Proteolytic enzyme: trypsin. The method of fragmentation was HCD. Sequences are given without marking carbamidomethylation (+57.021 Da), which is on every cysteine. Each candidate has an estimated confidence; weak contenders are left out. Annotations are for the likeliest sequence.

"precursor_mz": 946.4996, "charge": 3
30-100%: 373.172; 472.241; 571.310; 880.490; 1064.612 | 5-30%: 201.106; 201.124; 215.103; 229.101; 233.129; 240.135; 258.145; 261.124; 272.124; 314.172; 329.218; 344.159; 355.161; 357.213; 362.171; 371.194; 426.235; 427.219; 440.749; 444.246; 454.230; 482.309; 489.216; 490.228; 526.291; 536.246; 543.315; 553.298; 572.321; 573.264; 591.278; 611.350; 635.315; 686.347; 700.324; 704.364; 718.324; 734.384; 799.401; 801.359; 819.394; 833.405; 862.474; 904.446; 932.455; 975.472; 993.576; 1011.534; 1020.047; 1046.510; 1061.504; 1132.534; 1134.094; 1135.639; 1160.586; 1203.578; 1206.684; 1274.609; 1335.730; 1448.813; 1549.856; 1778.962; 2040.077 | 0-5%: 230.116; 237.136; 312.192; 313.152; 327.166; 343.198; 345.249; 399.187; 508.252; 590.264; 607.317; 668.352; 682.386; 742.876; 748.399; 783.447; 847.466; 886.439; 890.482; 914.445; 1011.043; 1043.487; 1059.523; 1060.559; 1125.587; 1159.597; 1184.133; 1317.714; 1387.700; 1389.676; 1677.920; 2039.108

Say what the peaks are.
y3 +VVK at 345.249, y4 +H at 482.309, y5 +E at 611.350, y6 +A at 682.386, y8 +PT at 880.490, y8++ at 440.749, y9 +L at 993.576, y10 +A at 1064.612, y11 +A at 1135.639, y12 +A at 1206.684, y13 +E at 1335.730, y14 +L at 1448.813, y15 +T at 1549.856, y16 +Q at 1677.920, y17 +T at 1778.962, y19++ +PY at 1020.047, y21++ +PM at 1134.094, b2 +VT at 201.124, b3 +G at 258.145, b4 +V at 357.213, b5 +D at 472.241, b6 +V at 571.310, b8 +PM at 799.401, b10 +PY at 1059.523, b13 +TQT at 1389.676, y8-H2O at 862.474, y13-H2O at 1317.714, y19-H2O++ at 1011.043, y19-NH3++ at 1011.534, y21-NH3++ at 1125.587, b3-H2O at 240.135, b5-H2O at 454.230, b6-H2O at 553.298, a4 at 329.218, a5 at 444.246, a6 at 543.315, int(PM-CO) at 201.106, int(VD) at 215.103, int(PM) at 229.101, int(TQ) at 230.116, int(PY-CO) at 233.129, int(HV) at 237.136, int(PY) at 261.124, int(GVD) at 272.124, int(LPT) at 312.192, int(VDV) at 314.172, int(QTL) at 343.198, int(PYT-H2O) at 344.159, int(PYT) at 362.171, int(GVDV) at 371.194, int(TGVD) at 373.172, int(PTAE) at 399.187, int(PMPY) at 489.216, int(PYTQ) at 490.228, int(PTAEH) at 536.246, int(PMPYT) at 590.264, int(PYTQT) at 591.278, int(PTAEHV) at 635.315, int(PYTQTL) at 704.364, int(PMPYTQ) at 718.324

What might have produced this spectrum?
VTGVDVPMPYTQTLEAAALPTAEHVVK
How sure: confident

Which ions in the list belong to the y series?
y3, y4, y5, y6, y8, y9, y10, y11, y12, y13, y14, y15, y16, y17, y19 and y21.